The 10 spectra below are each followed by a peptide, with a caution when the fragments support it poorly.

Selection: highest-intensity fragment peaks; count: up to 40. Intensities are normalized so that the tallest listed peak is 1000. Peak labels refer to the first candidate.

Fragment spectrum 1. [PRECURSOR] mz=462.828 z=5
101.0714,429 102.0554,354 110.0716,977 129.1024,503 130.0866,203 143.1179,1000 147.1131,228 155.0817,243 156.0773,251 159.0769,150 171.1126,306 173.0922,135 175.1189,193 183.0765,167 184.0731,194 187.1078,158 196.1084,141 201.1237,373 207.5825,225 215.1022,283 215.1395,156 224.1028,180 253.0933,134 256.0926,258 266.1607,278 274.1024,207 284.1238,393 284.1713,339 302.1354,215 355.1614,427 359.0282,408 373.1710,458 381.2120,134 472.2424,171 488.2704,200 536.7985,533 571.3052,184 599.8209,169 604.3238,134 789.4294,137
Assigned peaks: -
Top hit: unidentified

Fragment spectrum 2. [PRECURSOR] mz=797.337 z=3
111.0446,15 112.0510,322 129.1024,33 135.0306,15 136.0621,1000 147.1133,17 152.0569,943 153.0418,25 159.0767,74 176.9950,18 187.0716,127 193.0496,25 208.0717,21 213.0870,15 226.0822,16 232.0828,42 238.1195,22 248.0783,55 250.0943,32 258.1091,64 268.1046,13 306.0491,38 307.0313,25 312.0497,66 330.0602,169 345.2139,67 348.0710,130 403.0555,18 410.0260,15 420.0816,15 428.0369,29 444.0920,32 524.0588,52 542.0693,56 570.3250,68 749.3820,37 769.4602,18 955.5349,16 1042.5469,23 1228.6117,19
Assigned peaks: -
Top hit: no peptide assigned

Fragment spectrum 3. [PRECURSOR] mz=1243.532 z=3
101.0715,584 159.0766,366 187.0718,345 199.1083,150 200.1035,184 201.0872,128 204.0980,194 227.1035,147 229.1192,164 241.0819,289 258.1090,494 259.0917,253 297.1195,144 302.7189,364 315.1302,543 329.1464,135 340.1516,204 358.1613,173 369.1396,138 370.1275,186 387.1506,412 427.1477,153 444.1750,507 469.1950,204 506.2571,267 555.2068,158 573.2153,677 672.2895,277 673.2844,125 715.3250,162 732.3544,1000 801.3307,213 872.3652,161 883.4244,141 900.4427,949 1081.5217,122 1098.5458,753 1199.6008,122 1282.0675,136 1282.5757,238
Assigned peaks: -
Top hit: unassigned

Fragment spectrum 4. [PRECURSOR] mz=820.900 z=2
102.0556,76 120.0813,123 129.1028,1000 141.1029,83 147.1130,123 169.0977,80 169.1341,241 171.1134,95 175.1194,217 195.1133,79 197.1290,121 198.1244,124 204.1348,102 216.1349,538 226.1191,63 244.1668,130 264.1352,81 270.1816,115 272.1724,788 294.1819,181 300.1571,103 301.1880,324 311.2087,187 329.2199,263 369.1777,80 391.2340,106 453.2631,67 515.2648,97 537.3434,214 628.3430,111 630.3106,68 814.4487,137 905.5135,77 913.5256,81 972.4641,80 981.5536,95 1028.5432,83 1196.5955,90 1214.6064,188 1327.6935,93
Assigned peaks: 175.1194 -> y1 +R, 272.1724 -> y2 +P, 216.1349 -> b2 +SK, 329.2199 -> b3 +I, 630.3106 -> b6 +GED, 628.3430 -> y6-H3PO4, 814.4487 -> y8-H3PO4, 1214.6064 -> y12-H3PO4, 1327.6935 -> y13-H3PO4, 198.1244 -> b2-H2O, 311.2087 -> b3-H2O, 171.1134 -> int. IG, 300.1571 -> int. IGE, 102.0556 -> immonium E
Top hit: SKIGEDVSVISSS(+79.97)PR 75%; or SKIGEDVSVISS(+79.97)SPR 10%; or SKIGEDVSVIS(+79.97)SSPR 10%; or SKIGEDVS(+79.97)VISSSPR 5%
The doubt is over which residue is modified.

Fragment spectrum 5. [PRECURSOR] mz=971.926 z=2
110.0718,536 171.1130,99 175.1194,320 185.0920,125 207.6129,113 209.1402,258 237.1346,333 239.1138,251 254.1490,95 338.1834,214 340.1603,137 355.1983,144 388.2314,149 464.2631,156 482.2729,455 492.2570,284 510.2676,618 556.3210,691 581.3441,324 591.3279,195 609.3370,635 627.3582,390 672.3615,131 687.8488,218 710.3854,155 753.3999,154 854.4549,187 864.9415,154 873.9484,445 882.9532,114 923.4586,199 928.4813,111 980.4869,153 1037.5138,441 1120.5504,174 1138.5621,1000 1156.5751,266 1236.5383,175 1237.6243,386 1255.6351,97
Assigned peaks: 175.1194 -> y1 +R, 388.2314 -> y4 +GGV, 556.3210 -> y6 +PA, 627.3582 -> y7 +A, 171.1130 -> b2 +GL, 510.2676 -> b5 +TTH, 609.3370 -> b6 +V, 710.3854 -> b7 +T, 753.3999 -> y9-H3PO4, 854.4549 -> y10-H3PO4, 1236.5383 -> y14-H3PO4, 254.1490 -> b3-H2O, 355.1983 -> b4-H2O, 492.2570 -> b5-H2O, 591.3279 -> b6-H2O, 482.2729 -> a5, 581.3441 -> a6, 209.1402 -> int. HV-CO, 237.1346 -> int. HV, 239.1138 -> int. TH, 338.1834 -> int. THV, 340.1603 -> int. TTH, 110.0718 -> immonium H
Top hit: GLTTHVTGGS(+79.97)TGS(+79.97)APAGGVR 70%; or GLTTHVT(+79.97)GGSTGS(+79.97)APAGGVR 15%; or GLTTHVTGGS(+79.97)T(+79.97)GSAPAGGVR 5%
The doubt is over which residue is modified.

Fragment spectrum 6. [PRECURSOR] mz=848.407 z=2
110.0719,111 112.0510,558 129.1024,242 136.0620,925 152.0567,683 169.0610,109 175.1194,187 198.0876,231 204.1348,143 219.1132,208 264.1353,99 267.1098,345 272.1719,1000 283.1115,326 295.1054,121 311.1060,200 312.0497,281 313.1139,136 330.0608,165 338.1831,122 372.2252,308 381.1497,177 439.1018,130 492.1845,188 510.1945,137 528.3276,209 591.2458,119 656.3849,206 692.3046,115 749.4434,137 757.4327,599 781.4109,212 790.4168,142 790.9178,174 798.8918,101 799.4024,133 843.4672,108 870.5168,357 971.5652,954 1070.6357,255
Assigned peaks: 204.1348 -> y2 +GK, 372.2252 -> y4 +PA, 528.3276 -> y5 +R, 656.3849 -> y6 +Q, 757.4327 -> y7 +T, 870.5168 -> y8 +L, 971.5652 -> y9 +T, 1070.6357 -> y10 +V, 129.1024 -> y1-H2O, 169.0610 -> b2-H2O, 313.1139 -> b4-H3PO4
Top hit: EGGS(+79.97)SQVTLTQRPAGK 65%; or EGGSS(+79.97)QVTLTQRPAGK 30%
The doubt is over which residue is modified.

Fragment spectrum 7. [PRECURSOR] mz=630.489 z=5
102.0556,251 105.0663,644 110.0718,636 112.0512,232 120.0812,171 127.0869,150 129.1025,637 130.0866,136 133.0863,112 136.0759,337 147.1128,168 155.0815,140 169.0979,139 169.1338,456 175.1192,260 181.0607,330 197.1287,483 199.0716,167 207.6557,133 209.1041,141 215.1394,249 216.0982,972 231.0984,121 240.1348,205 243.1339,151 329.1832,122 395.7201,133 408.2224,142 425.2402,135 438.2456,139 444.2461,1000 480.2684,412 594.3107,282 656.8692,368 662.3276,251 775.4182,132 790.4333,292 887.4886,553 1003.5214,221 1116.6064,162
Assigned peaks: -
Top hit: unassigned

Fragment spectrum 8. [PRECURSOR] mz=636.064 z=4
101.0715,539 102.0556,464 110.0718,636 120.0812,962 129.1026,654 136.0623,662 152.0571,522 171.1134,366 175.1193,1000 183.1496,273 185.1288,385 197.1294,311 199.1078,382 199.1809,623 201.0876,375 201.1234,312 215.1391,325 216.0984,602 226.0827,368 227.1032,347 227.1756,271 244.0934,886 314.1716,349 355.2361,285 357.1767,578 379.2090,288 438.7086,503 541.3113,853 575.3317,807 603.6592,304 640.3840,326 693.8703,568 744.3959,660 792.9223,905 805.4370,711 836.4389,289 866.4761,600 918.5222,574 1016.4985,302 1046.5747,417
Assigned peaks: -
Top hit: no confident match

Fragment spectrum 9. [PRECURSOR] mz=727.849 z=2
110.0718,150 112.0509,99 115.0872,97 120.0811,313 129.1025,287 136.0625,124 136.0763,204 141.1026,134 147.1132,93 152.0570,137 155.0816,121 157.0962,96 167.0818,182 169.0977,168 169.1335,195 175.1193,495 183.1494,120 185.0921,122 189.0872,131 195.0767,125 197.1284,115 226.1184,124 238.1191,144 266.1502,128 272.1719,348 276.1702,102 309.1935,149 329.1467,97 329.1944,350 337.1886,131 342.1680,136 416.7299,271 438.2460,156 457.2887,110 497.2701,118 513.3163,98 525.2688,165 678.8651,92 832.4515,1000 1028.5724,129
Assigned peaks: -
Top hit: none found

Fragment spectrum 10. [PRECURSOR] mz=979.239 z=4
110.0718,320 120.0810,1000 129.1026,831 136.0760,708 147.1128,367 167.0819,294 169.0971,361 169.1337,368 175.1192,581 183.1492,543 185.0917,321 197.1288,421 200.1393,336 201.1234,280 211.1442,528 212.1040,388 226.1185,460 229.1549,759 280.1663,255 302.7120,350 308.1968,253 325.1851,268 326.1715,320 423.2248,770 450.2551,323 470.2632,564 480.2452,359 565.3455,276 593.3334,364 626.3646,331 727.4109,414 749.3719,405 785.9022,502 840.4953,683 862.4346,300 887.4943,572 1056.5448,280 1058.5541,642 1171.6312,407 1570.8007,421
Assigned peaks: -
Top hit: no reliable match

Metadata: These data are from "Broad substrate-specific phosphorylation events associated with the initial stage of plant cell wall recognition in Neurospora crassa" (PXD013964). Taxon: Neurospora crassa. Which instrument? Q Exactive.